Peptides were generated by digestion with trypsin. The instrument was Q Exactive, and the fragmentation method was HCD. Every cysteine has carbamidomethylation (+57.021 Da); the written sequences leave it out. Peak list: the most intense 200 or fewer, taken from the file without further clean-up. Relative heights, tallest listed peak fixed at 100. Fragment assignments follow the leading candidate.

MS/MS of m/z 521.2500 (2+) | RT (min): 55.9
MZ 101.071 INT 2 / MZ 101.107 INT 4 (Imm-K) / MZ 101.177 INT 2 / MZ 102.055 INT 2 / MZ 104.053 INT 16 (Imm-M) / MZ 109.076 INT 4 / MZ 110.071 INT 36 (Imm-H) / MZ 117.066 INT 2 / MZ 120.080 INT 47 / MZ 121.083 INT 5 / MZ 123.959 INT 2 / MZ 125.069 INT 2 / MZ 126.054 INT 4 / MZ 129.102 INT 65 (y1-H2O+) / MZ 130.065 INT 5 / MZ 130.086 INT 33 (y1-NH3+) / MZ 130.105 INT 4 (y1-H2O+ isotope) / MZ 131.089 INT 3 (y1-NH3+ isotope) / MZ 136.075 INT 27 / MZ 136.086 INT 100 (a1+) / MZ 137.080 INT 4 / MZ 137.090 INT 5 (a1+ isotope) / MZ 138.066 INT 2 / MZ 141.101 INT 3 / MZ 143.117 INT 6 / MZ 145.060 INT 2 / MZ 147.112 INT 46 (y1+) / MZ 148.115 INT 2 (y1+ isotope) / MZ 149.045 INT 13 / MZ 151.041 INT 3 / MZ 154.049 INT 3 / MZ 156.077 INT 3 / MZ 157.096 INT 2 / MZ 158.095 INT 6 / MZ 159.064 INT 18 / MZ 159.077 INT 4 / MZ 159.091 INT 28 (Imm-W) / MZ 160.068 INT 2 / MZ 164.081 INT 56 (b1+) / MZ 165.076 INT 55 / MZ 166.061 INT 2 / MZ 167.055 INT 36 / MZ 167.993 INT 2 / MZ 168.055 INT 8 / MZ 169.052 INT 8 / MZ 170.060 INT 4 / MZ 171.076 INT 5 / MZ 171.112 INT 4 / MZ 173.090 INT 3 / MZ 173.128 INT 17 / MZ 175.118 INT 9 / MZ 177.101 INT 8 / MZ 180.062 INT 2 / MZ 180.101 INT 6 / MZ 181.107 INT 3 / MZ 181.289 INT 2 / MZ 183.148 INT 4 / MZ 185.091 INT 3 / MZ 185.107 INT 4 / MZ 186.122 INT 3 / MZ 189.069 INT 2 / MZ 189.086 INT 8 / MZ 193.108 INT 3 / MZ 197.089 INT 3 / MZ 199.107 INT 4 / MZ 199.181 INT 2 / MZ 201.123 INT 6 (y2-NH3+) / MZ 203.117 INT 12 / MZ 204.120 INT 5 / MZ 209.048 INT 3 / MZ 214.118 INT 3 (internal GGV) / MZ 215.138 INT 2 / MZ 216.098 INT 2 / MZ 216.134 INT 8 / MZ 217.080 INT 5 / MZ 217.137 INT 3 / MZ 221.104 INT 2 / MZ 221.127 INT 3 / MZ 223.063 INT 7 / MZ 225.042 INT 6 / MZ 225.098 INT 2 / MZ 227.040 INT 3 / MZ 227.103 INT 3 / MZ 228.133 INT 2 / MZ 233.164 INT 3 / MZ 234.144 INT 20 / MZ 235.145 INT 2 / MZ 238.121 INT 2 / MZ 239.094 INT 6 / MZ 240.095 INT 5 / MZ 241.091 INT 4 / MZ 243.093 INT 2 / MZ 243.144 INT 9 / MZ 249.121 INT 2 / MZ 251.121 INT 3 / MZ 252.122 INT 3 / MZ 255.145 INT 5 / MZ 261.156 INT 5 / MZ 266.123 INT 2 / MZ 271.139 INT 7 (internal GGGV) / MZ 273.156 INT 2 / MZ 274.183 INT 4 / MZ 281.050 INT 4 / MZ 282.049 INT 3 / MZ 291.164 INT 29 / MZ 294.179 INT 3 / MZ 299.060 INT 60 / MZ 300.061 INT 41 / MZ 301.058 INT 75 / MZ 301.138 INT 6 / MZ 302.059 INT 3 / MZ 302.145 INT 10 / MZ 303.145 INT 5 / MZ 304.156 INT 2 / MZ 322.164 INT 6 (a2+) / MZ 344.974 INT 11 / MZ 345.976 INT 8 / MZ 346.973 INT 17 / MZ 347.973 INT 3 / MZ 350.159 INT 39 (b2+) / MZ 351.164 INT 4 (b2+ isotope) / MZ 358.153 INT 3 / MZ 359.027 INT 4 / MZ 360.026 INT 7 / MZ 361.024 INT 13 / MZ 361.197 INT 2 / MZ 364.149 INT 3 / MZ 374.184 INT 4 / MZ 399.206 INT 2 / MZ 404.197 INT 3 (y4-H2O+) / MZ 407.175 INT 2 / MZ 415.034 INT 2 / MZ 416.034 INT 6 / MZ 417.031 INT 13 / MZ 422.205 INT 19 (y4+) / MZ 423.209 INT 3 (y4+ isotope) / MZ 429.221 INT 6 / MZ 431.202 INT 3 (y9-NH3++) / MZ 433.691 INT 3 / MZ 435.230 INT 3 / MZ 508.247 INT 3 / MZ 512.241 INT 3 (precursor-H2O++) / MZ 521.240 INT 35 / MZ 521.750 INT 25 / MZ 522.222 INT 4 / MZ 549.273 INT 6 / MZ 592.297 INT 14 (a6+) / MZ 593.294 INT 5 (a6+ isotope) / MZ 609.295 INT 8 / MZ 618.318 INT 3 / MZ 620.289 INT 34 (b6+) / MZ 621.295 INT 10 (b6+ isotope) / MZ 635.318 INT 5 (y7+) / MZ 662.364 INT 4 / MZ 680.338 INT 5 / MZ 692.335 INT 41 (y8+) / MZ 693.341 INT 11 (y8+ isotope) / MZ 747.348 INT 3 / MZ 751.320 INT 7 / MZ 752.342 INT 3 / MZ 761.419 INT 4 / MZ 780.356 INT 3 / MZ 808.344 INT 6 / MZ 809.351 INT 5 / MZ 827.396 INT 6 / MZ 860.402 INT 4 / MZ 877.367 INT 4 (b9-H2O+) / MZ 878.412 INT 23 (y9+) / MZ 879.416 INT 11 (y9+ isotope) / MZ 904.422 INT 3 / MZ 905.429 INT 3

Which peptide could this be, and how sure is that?
#1 (+26)-HWGGGVM(ox)GAK	85%

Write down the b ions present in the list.
b1, b2 and b6.

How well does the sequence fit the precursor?
We calculate m/z 521.2504, so the error is -0.7 ppm.

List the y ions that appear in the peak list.
y1, y4, y7, y8 and y9.

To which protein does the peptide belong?
60S ribosomal protein L8 (DASC09_023730, A0AAV5QJU0, Saccharomycopsis crataegensis), residues 233 to 242.